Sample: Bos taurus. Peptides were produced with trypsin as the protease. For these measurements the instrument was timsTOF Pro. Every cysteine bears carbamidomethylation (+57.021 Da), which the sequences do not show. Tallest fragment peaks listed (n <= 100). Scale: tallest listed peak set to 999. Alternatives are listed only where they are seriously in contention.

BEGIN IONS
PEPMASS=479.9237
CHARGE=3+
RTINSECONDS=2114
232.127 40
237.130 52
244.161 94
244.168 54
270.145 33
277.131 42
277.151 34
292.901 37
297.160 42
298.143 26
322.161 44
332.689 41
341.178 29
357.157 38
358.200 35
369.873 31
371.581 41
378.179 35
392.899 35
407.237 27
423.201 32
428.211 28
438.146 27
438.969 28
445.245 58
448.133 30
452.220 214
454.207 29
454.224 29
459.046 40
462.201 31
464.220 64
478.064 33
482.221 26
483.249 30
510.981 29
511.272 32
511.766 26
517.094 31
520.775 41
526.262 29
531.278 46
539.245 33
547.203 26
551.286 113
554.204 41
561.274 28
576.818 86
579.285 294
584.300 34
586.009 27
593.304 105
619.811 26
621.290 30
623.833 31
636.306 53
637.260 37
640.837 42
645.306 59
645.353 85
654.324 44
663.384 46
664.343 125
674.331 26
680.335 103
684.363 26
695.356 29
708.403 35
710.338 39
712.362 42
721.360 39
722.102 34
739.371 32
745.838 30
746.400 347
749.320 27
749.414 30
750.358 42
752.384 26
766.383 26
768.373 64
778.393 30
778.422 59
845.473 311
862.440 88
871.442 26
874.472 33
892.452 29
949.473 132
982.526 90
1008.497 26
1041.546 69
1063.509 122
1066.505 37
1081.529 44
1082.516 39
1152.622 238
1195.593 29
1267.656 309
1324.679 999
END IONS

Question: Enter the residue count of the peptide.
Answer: 14 residues in total.

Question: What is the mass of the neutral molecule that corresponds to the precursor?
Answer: It is 1436.749 Da, since (m/z − 1.00728) × 3 gives that value.

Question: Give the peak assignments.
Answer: y2 +PK (244.168), y3 +N (358.200), y4 +S (445.245), y6 +SI (645.353), y7 +T (746.400), y8 +V (845.473), y9 +H (982.526), y11 +LG (1152.622), y11 2+ (576.818), y12 +D (1267.656), y13 +G (1324.679), b6 (593.304), b6 2+ (297.160), y3-NH3 (341.178), y4-NH3 (428.211), y9-NH3 2+ (483.249), y10-H2O 2+ (511.272), y10-NH3 2+ (511.766), y13-NH3 2+ (654.324), b9-H2O (862.440), internal LGHV (407.237)

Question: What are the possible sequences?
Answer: IGDLGHVTSISNPK (prob. 99%)